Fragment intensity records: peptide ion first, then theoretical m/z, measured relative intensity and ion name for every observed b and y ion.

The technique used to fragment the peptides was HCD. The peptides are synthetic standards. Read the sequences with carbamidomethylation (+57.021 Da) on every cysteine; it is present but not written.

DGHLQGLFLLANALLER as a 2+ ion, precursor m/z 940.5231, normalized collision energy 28
175.119 <18> = y1,
304.162 <5> = y2,
310.115 <100> = b3,
417.246 <12> = y3,
423.199 <56> = b4,
530.330 <4> = y4,
551.257 <52> = b5,
601.367 <4> = y5,
608.279 <21> = b6,
715.410 <13> = y6,
721.363 <36> = b7,
786.447 <45> = y7,
854.499 <25> = y15++,
868.431 <23> = b8,
883.010 <12> = y16++,
899.531 <41> = y8,
981.515 <21> = b9,
1012.615 <36> = y9,
1094.599 <17> = b10,
1159.683 <62> = y10,
1165.636 <5> = b11,
1272.767 <19> = y11,
1329.789 <79> = y12,
1457.848 <54> = y13,
1463.801 <4> = b14,
1570.932 <21> = y14

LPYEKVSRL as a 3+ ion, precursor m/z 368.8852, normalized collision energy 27
132.102 <2> = y1,
211.144 <3> = b2,
288.203 <2> = y2,
301.703 <6> = y5++,
366.224 <4> = y6++,
375.235 <23> = y3,
447.756 <38> = y7++,
474.303 <27> = y4,
487.277 <2> = b8++,
496.282 <100> = y8++,
503.250 <1> = b4,
602.398 <32> = y5,
731.441 <53> = y6,
894.504 <28> = y7

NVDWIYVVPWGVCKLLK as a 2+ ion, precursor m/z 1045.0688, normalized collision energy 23
329.146 <6> = b3,
515.225 <25> = b4,
628.309 <31> = b5,
791.372 <19> = b6,
881.000 <25> = y14++,
890.441 <31> = b7,
938.513 <12> = y15++,
989.509 <38> = b8,
1100.629 <100> = y9,
1199.697 <38> = y10,
1298.765 <12> = y11,
1461.829 <31> = y12,
1574.913 <6> = y13

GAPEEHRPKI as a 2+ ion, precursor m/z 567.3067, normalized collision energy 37
129.066 <7> = b2,
260.197 <6> = y2,
357.250 <12> = y3,
390.230 <4> = y6++,
454.751 <8> = y7++,
503.277 <100> = y8++,
513.351 <20> = y4,
538.796 <7> = y9++,
650.410 <48> = y5,
779.452 <55> = y6,
908.495 <45> = y7,
1005.548 <28> = y8

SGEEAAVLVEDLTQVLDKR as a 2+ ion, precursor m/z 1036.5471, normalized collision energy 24
175.119 <16> = y1,
303.214 <100> = y2,
403.146 <7> = b4,
418.241 <19> = y3,
474.183 <13> = b5,
531.325 <19> = y4,
545.220 <41> = b6,
630.393 <11> = y5,
644.289 <70> = b7,
714.906 <5> = y12++,
757.373 <57> = b8,
758.452 <12> = y6,
764.441 <13> = y13++,
799.959 <14> = y14++,
835.478 <20> = y15++,
856.441 <36> = b9,
859.500 <22> = y7,
899.999 <16> = y16++,
964.520 <5> = y17++,
972.584 <36> = y8,
985.484 <14> = b10,
1087.611 <33> = y9,
1100.511 <20> = b11,
1213.595 <11> = b12,
1216.653 <71> = y10,
1314.642 <5> = b13,
1315.722 <65> = y11,
1428.806 <97> = y12,
1442.701 <12> = b14,
1527.874 <28> = y13,
1541.769 <17> = b15,
1598.911 <12> = y14,
1654.853 <4> = b16,
1769.880 <38> = b17